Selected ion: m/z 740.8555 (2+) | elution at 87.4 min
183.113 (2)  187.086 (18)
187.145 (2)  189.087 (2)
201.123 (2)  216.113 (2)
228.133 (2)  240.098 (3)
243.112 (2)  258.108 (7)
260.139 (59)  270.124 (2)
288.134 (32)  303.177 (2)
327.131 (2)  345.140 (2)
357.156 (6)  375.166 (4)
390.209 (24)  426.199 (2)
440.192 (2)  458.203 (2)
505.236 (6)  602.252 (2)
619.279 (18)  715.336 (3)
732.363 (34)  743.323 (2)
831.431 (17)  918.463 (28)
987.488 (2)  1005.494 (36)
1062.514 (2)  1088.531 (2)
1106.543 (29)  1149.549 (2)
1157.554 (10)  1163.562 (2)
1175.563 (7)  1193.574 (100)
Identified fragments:
189.087 int. ST
228.133 int. LN
260.139 a2
270.124 b2-H2O
288.134 b2
303.177 y2
357.156 b3-H2O
375.166 b3
390.209 y3
458.203 b4-H2O
505.236 y4
602.252 y5-NH3
619.279 y5
715.336 y6-NH3
732.363 y6
831.431 y7
918.463 y8
987.488 y9-H2O
1005.494 y9
1088.531 y10-H2O
1106.543 y10
1175.563 y11-H2O
1193.574 y11
Assignment: TWSTSSVLNDSQR (99%)
Molecular formula: C61H97N19O24; Monoisotopic mass: 1479.6954 Da; Precursor mass error: +0.7 ppm; Explained intensity: 87%; Cleavages seen: 10 of 12; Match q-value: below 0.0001; Protein: Glycosyltransferase (CT1415, Q8KCK0); Measured neutral mass: 1479.696 Da; Residues whose order the peaks leave open: T1-W2, Q12-R13

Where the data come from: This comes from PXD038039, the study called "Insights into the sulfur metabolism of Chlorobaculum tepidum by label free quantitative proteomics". Source species: Chlorobaculum tepidum TLS. The digestion used trypsin. Precursors were fragmented using HCD.